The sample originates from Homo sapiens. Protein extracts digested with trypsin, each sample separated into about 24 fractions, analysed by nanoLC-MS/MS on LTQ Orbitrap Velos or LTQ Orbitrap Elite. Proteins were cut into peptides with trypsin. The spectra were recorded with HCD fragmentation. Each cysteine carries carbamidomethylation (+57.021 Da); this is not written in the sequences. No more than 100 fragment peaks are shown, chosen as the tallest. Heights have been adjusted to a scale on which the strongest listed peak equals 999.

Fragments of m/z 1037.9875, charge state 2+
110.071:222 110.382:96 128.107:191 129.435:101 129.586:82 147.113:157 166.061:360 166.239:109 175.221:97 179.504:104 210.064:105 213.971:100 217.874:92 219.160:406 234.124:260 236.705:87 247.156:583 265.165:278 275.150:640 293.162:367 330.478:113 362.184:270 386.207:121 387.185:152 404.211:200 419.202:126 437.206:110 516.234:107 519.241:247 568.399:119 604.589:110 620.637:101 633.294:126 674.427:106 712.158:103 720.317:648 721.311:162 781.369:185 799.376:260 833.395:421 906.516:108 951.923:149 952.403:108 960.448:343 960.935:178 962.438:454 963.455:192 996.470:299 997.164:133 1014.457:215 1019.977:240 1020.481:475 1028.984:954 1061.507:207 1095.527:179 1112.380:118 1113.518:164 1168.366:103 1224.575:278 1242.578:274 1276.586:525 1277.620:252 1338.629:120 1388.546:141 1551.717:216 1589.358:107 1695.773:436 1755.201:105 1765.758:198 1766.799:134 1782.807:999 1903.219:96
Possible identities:
* (ac)-IHSGSFQSQVELSNDQEK, probability 0.99
PTMs: acetylation on the N-terminus; Formula: C87H135N25O34; Error: +0.1 ppm; Share of listed intensity explained: 64%; Bond coverage: 14 of 17; Source protein: Apolipoprotein B-100 (APOB, P04114); Taxon: Homo sapiens; Neutral mass: 2073.960 Da; Residues the ladder does not order: F6-Q7, S8-Q9, Q16-E17
Ions assigned: imm. H = 110.071, a1 = 128.107, y1 = 147.113, a2 = 265.165, b2-H2O = 275.150, b2 = 293.162, b3-H2O = 362.184, y3-H2O = 386.207, y3-NH3 = 387.185, y3 = 404.211, b4-H2O = 419.202, b4 = 437.206, y4 = 519.241, y5 = 633.294, y6 = 720.317, b7-H2O = 781.369, b7 = 799.376, y7 = 833.395, y17-NH3^2+ = 951.923, y17^2+ = 960.448, y8 = 962.438, b9-H2O = 996.470, b9 = 1014.457, prec-H2O^2+ = 1028.984, y9 = 1061.507, b10-H2O = 1095.527, b10 = 1113.518, b11-H2O = 1224.575, b11 = 1242.578, y11 = 1276.586, b12-NH3 = 1338.629, y13 = 1551.717, y15 = 1695.773, y16-NH3 = 1765.758, y16 = 1782.807